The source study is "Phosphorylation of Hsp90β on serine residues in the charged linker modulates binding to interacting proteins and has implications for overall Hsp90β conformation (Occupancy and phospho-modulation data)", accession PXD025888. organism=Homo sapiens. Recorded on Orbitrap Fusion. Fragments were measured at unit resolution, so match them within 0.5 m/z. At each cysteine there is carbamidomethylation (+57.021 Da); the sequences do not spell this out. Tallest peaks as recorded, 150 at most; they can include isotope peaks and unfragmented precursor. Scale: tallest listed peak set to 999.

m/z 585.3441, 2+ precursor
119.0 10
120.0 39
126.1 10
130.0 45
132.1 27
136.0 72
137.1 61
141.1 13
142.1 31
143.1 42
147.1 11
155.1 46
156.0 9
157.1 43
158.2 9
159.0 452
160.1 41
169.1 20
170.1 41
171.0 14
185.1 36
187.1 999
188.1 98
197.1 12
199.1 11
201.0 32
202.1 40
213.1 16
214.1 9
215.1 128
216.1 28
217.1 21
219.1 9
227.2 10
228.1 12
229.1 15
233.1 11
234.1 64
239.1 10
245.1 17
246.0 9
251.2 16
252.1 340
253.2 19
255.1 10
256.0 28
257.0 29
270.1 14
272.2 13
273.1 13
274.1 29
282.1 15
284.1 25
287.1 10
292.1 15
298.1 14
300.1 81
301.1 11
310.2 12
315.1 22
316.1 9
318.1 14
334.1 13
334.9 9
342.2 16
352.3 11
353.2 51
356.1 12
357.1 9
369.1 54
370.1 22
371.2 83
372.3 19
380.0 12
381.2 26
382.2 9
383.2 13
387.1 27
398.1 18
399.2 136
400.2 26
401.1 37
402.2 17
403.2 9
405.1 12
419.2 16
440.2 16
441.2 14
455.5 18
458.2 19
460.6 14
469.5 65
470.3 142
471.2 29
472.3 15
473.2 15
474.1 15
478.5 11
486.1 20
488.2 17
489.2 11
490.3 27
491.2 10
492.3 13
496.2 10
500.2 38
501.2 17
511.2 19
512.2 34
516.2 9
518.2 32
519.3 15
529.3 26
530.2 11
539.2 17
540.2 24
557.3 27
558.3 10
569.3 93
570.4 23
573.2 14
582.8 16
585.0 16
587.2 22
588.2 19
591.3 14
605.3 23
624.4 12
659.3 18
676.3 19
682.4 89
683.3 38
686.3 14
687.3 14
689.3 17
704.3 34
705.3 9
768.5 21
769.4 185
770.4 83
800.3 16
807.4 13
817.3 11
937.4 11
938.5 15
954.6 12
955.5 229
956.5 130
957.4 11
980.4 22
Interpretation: TLWSLVAFPK[Label:13C(6)15N(2)], confident, 99%
Modified residues: a heavy SILAC label on K10 | Formula: C52[13C]6H88N10[15N]2O13 | Error: +0.1 ppm | Explained intensity: 55% | From protein: Cullin-5 (CUL5, Q93034) | Residues: 633-642 | Taxon: Homo sapiens | Residues the ladder does not order: T1-L2
Identified fragments: 155.1 is y1; 252.1 is y2; 399.2 is y3; 470.3 is y4; 569.3 is y5; 682.4 is y6; 769.4 is y7; 955.5 is y8; 215.1 is b2; 401.1 is b3; 234.1 is y2-H2O; 381.2 is y3-H2O; 187.1 is a2; 120.0 is F immonium; 159.0 is W immonium; 382.2 is y3-H2O isotope; 400.2 is y3 isotope; 471.2 is y4 isotope; 570.4 is y5 isotope; 683.3 is y6 isotope; 770.4 is y7 isotope; 956.5 is y8 isotope